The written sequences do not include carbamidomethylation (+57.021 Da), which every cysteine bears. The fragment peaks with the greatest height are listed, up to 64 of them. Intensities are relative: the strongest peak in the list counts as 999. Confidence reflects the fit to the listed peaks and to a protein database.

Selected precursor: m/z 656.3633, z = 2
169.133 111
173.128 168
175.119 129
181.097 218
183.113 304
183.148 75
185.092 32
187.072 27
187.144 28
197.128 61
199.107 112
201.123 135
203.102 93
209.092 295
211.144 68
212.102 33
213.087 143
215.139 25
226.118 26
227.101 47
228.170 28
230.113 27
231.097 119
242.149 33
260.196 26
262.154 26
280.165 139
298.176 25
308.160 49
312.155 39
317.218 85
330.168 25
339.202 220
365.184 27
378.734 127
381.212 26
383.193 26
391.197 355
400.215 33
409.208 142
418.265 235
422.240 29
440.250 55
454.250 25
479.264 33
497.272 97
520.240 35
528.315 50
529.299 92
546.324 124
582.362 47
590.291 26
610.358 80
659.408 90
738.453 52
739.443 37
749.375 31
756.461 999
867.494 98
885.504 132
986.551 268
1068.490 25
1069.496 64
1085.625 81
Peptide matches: {"EPVTEPLQTGIK": "confident, 99%"}
Mods: none | Theoretical neutral mass: 1310.7082 Da | Explained intensity: 77% | Order not fixed by the main ion series: E1-P2, I11-K12
Fragment annotation: 260.196 = y2+, 317.218 = y3+, 418.265 = y4+, 546.324 = y5+, 659.408 = y6+, 756.461 = y7+, 378.734 = y7++, 885.504 = y8+, 986.551 = y9+, 1085.625 = y10+, 227.101 = b2+, 528.315 = y5-H2O+, 529.299 = y5-NH3+, 738.453 = y7-H2O+, 867.494 = y8-H2O+, 209.092 = b2-H2O+, 308.160 = b3-H2O+, 409.208 = b4-H2O+, 199.107 = a2+, 298.176 = a3+, 169.133 = PV-CO internal, 173.128 = VT-CO internal, 183.113 = VT-H2O internal, 183.148 = PL-CO internal, 197.128 = PV internal, 201.123 = VT internal, 203.102 = TE-CO internal, 211.144 = PL internal, 212.102 = QT-H2O internal, 213.087 = TE-H2O internal, 230.113 = QT internal, 231.097 = TE internal, 242.149 = LQ internal, 312.155 = VTE-H2O internal, 330.168 = VTE internal, 339.202 = PLQ internal, 440.250 = PLQT internal, 497.272 = PLQTG internal, 610.358 = PLQTGI internal

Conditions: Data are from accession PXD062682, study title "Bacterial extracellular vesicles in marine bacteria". Recorded for this sample: organism: marine metagenome; setting: surface seawater, about 6 m depth, South Pacific Ocean. The peptides result from digestion with trypsin. Spectra were recorded on Q Exactive HF using HCD fragmentation.